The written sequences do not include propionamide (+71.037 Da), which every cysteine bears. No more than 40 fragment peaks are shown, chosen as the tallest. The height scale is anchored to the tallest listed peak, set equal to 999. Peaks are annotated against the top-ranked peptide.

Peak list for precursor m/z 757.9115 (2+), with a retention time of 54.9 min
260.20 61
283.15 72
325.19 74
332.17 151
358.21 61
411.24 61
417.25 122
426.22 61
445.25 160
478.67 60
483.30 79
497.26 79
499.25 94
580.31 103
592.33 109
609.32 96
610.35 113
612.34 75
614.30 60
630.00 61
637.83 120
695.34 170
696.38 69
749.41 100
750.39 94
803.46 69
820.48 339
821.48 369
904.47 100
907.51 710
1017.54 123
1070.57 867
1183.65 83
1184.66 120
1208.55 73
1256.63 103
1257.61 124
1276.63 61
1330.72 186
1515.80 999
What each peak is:
* 332.17 = b3
* 358.21 = internal PFI
* 417.25 = a4
* 426.22 = y3
* 445.25 = b4
* 497.26 = y4
* 592.33 = y10++
* 610.35 = y5
* 695.34 = b6
* 749.41 = parent-NH3++
* 803.46 = y7-NH3
* 820.48 = y7
* 907.51 = y8
* 1070.57 = y9
* 1183.65 = y10
* 1184.66 = y10 isotope
* 1330.72 = y11
Best hit: SPFIYSPIIAHNR [firm, 99%]
Bond coverage: 8 of 12
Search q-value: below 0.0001
Source protein: Trafficking protein particle complex subunit 9 (TRAPPC9, Q96Q05)
Residues: 569-581
Observed mass: 1513.808 Da

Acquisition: The sample under study is from Homo sapiens. Conditions of this sample: material: cerebral cortex; clinical group: chronic traumatic encephalopathy; extract: sarkosyl-insoluble fraction. Enzyme used for proteolysis: trypsin. The instrument in this experiment was timsTOF Pro.